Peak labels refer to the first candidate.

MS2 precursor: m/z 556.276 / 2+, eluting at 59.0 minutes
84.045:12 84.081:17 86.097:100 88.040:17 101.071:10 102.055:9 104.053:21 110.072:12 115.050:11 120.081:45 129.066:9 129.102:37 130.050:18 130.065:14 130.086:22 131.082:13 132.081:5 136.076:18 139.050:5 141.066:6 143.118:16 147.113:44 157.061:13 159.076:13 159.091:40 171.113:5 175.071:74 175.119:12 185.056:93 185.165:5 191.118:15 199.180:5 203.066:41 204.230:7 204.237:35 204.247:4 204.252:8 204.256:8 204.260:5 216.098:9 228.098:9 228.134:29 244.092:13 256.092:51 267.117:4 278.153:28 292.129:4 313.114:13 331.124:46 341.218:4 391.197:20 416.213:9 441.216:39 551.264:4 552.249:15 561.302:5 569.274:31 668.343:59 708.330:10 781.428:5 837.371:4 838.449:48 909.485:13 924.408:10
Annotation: imm Q-NH3 84.05, imm K-NH3 84.08, imm L/I 86.10, a1 88.04, imm Q 101.07, imm M 104.05, internal AG 129.07, y1-H2O 129.10, y1-NH3 130.09, internal SA-CO 131.08, imm Y 136.08, internal SA-H2O 141.07, internal GI-CO 143.12, y1 147.11, internal SA 159.08, internal GI 171.11, a2 175.07, b2-H2O 185.06, b2 203.07, internal SAG 216.10, internal VQ 228.13, b3-H2O 256.09, y2 278.15, internal QY 292.13, b4-H2O 313.11, b4 331.12, internal IVQ 341.22, internal VQY 391.20, y3 441.22, y4-H2O 551.26, y4-NH3 552.25, y4 569.27, y5 668.34, y6 781.43, y7 838.45, y8 909.49
Possible sequences:
1) DSAGIVQYMK - near certain
Molecular formula: C48H78N12O16S; Backbone bonds with an ion: 8 of 9; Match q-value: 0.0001; Measured neutral mass: 1110.537 Da

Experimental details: Digestion protease: trypsin. MS instrument: Q Exactive.